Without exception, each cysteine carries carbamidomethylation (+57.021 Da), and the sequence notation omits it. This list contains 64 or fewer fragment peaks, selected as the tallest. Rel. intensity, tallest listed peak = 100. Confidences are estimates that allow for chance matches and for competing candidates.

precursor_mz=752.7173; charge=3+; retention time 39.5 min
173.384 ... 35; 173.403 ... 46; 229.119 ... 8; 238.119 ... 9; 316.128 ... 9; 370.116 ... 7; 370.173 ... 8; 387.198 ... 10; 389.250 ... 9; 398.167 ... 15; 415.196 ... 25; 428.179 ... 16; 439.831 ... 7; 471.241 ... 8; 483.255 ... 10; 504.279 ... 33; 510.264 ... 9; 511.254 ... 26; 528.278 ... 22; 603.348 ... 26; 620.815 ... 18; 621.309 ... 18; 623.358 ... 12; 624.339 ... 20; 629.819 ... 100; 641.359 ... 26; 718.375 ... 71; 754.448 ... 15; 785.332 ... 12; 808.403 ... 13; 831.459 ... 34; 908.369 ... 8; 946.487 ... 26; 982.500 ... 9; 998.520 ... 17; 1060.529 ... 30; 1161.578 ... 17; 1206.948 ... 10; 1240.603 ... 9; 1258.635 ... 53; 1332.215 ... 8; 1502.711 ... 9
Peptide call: SGGNVLLLDEPTNDLDVDTLR [0.99]
Modifications: none
Formula: C95H158N26O37
Calculated monoisotopic mass: 2255.1281 Da
Intensity explained: 79%
Bond coverage: 14 of 20
Protein: Energy-dependent translational throttle protein EttA (ettA, A0A0D8FU70)
Residues whose order the peaks leave open: S1-N4, D9-E10, T19-R21
Annotation:
229.119	int(LD)
316.128	b4
387.198	a5
389.250	y3
398.167	b5-NH3
415.196	b5
428.179	int(PTND)
504.279	y4
510.264	b6-H2O
511.254	b6-NH3
528.278	b6
603.348	y5
620.815	y11-H2O++
621.309	y11-NH3++
623.358	b7-H2O
624.339	b7-NH3
629.819	y11++
641.359	b7
718.375	y6
754.448	b8
808.403	y14++
831.459	y7
946.487	y8
998.520	b10
1060.529	y9
1161.578	y10
1258.635	y11
1502.711	y13

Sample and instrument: The specimen is from Ferrimicrobium acidiphilum DSM 19497. Sample details: run type: fraction series; strain: DSM 19497; material: cells; fraction: basic reverse phase fraction 07. The protease here was trypsin. Fragmentation by HCD; spectra measured on Orbitrap Fusion.